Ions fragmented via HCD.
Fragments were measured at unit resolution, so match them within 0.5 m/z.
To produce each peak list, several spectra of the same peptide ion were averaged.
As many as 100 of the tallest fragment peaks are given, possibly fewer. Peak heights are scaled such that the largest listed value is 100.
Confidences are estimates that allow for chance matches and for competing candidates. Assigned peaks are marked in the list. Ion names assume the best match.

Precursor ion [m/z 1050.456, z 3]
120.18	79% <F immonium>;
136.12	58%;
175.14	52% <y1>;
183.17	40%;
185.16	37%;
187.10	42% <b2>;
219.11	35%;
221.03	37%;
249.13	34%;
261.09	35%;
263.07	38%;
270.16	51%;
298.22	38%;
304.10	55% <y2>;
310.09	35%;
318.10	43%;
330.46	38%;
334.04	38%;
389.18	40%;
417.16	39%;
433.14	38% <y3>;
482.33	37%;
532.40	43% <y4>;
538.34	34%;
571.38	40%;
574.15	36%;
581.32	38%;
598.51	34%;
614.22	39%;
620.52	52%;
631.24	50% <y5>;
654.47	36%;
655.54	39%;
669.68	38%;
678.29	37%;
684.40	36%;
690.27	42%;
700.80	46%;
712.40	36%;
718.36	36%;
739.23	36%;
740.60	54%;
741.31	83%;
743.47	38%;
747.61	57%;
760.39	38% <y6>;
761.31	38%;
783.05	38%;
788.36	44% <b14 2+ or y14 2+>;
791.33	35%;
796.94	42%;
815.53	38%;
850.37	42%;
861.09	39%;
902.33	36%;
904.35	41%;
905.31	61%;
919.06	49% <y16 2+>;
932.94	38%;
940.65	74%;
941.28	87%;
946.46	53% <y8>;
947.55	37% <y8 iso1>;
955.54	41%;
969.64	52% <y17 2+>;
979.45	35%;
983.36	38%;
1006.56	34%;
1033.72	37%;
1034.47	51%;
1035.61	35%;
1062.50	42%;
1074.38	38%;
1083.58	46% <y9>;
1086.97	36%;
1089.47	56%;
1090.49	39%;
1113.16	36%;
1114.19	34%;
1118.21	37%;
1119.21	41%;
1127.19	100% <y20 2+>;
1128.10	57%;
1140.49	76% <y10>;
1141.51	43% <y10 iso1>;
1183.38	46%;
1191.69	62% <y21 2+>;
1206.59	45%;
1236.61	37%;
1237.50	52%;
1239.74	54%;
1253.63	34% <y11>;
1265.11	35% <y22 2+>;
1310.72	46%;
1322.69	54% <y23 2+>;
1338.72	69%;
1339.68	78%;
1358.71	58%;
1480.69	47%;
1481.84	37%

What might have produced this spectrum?
VSTFADM[Oxidation]EGEETFDSSFLGHADEVVEER
Estimated probability: 0.99
Next best: none found

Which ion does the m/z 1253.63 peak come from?
The peak at m/z 1253.63 belongs to y11, i.e. the last 11 residues (LGHADEVVEER), charge 1+.

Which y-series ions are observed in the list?
y1, y2, y3, y4, y5, y6, y8, y9, y10, y11, y16, y17, y20, y21, y22 and y23.

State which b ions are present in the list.
b2.

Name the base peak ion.
m/z 1127.19 is assigned as y20 2+, that is, the last 20 residues (GEETFDSSFLGHADEVVEER), charge 2+.